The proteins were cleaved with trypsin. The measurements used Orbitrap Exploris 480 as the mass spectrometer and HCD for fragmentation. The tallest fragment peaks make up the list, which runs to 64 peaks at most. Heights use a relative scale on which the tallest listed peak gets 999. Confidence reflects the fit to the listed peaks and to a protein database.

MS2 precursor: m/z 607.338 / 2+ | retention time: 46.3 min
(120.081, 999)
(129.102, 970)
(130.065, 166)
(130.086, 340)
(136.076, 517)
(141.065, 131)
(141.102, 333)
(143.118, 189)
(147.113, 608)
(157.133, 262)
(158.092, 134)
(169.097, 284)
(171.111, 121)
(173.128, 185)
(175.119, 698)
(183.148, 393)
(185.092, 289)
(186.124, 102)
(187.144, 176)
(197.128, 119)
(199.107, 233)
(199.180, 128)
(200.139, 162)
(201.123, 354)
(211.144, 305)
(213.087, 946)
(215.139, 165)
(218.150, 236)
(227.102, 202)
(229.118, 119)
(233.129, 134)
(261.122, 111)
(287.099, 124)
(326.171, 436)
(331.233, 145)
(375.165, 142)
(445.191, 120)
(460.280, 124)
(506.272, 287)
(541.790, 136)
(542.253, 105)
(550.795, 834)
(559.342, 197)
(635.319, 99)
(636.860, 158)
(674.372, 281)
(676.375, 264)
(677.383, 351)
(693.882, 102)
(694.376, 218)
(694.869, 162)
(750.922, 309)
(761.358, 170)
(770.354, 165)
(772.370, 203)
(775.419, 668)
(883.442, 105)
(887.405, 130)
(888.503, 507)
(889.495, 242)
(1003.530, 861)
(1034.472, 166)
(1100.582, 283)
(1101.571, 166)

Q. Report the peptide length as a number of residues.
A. The peptide has 11 residues.

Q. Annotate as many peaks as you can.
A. 147.113: y1, 218.150: y2, 331.233: y3, 460.280: y4, 559.342: y5, 674.372: y6, 775.419: y7, 888.503: y8, 1003.530: y9, 1100.582: y10, 550.795: y10^2+, 211.144: b2, 326.171: b3, 883.442: b8, 129.102: y1-H2O, 130.086: y1-NH3, 200.139: y2-H2O, 201.123: y2-NH3, 541.790: y10-H2O^2+, 183.148: a2, 445.191: DLTD internal

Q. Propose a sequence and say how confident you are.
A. LPDLTDVELAK (prob. 99%)

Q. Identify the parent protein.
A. Ribulose bisphosphate carboxylase small subunit 1B, chloroplastic (RBCS-1B, P10796), residues 73 to 83 (shared; other genes: 1).